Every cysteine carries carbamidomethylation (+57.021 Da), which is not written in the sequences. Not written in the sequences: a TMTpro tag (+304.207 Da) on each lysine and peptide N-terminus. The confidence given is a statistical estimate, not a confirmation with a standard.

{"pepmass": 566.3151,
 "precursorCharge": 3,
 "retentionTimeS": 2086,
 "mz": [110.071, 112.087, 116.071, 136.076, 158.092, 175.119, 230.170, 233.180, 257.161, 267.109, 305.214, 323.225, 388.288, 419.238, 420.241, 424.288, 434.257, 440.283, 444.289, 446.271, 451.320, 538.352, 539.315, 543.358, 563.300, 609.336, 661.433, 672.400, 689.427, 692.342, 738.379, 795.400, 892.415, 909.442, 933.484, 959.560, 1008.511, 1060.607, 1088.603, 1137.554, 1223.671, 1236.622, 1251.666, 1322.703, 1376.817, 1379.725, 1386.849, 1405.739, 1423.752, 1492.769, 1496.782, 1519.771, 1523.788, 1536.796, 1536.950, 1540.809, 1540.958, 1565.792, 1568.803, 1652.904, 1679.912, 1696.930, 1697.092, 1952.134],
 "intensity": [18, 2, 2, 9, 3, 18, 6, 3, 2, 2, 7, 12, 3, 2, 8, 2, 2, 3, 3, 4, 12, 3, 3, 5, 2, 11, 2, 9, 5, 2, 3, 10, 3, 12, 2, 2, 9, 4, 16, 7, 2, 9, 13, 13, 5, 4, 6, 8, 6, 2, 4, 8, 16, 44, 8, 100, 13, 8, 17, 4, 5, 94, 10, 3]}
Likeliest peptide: RVEVNGEYATVR
Confidence in the match: 99%
Mods: only the fixed ones | Molecular formula: C67[13C]7H122N20[15N]2O23 | Intensity explained: 45% | Bonds covered: 11 of 11 | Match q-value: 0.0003
Explained peaks:
1696.930 precursor
175.119 y1
1088.603 b7
1322.703 b9
1251.666 b8
909.442 y8
609.336 y5
795.400 y7
672.400 b3-NH3
1008.511 y9
136.076 imm Y
1236.622 y11
1405.739 b10-H2O
305.214 cleaved tag
1137.554 y10
1423.752 b10
689.427 b3
543.358 b2-NH3
1060.607 a7
446.271 y4
892.415 y8-NH3
158.092 y1-NH3
738.379 y6
1223.671 a8
257.161 y2-NH3
112.087 imm R-NH3
959.560 b6
661.433 a3

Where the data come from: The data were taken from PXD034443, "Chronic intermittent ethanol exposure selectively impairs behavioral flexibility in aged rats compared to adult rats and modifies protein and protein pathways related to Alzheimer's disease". This sample is of Rattus norvegicus origin. Sample conditions: material: hippocampus; time: young adult (8 weeks old at start); tmt mix: ethanol gavage and water gavage rats; fraction: 18. Protein digestion was performed with trypsin. What were the spectra measured on? Q Exactive HF.